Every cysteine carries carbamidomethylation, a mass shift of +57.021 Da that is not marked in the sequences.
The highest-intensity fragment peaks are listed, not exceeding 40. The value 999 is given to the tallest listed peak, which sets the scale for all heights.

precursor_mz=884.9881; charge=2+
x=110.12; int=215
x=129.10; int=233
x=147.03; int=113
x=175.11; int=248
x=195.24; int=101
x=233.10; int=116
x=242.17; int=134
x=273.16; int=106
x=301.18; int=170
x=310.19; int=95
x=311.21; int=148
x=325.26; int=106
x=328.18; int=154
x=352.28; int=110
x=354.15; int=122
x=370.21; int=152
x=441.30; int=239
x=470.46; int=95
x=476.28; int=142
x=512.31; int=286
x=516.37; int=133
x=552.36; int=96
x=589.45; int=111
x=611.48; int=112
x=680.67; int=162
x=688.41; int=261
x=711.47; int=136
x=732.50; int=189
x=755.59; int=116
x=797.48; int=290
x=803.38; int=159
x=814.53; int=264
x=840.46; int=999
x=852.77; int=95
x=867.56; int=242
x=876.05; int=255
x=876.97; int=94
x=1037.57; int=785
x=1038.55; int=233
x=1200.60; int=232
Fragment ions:
- 175.11: y1
- 476.28: y4
- 589.45: y5
- 688.41: y6
- 803.38: y7
- 1037.57: y9
- 1200.60: y10
- 242.17: b2
- 370.21: b3
- 441.30: b4
- 732.50: b6
- 352.28: b3-H2O
- 552.36: b5-NH3
- 876.05: precursor-H2O^2
- 110.12: imm(H)
- 1038.55: y9+i
Call: KIQAQYPHDVITTVR (near certain)
Modified residues: none
Monoisotopic mass: 1767.9632 Da
Intensity explained: 44%
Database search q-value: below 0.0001
Measured neutral mass: 1767.962 Da
Order not shown by the fragments: K1-I2, P7-H8, T12-V14

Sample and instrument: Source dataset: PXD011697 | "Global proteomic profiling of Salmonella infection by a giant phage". The biological material was derived from Salmonella phage SPN3US. The study asks whether mass spectrometry can characterise the proteome of the giant Salmonella phage SPN3US during liquid infection of Salmonella Typhimurium. Cultures were infected with phage or mock-infected with buffer and sampled at several time points after infection. Whole-cell proteins were separated by SDS-PAGE and each lane was cut into slices for LC-MS/MS. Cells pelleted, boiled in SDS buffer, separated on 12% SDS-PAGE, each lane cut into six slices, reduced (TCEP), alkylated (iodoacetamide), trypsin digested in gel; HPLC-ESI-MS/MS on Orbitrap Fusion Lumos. Conditions of this sample: material: cells; medium: M9CA medium with glucose. Digest: trypsin. Which instrument? Orbitrap Fusion Lumos. Fragments were measured at unit resolution, so match them within 0.5 m/z.